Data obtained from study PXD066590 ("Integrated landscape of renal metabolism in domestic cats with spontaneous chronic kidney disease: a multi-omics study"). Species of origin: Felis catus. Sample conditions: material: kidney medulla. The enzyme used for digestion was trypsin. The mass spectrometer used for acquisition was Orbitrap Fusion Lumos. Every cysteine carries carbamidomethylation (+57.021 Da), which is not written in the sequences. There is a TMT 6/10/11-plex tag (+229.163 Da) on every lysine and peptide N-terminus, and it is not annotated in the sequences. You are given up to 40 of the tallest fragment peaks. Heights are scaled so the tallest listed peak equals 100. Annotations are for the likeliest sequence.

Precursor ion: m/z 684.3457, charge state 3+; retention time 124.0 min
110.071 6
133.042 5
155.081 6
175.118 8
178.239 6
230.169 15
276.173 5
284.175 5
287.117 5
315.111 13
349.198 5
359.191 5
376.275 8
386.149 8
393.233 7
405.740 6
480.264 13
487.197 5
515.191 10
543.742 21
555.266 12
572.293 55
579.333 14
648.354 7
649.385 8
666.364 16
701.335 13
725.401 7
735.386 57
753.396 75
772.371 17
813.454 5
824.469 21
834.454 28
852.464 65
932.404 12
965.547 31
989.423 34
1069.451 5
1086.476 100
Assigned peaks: 133.04 -> imm(C(cam)), 155.08 -> int. PG, 175.12 -> y1, 230.17 -> intact tag, 315.11 -> int. PGC, 386.15 -> int. PGCA, 393.23 -> b1, 480.26 -> b2, 515.19 -> int. PGCAE, 543.74 -> y9(2+), 555.27 -> y4-NH3, 572.29 -> y4, 579.33 -> b3, 648.35 -> b4-H2O, 666.36 -> b4, 701.34 -> y5, 725.40 -> a5, 735.39 -> b5-H2O, 753.40 -> b5, 772.37 -> y6, 824.47 -> a6, 834.45 -> b6-H2O, 852.46 -> b6, 932.40 -> y7, 965.55 -> b7, 989.42 -> y8, 1069.45 -> y9-NH3, 1086.48 -> y9
Rank 1: YSVSSVLPGCAEPWNR
ID confidence: high, 99%
Alternatives: none
Formula: C88[13C]4H140N23[15N]O27S
Monoisotopic mass: 2050.0145 Da
Precursor error: +0.4 ppm
Explained intensity: 91%
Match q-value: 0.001
Neutral mass: 2050.015 Da
Order taken from the database: P13-N15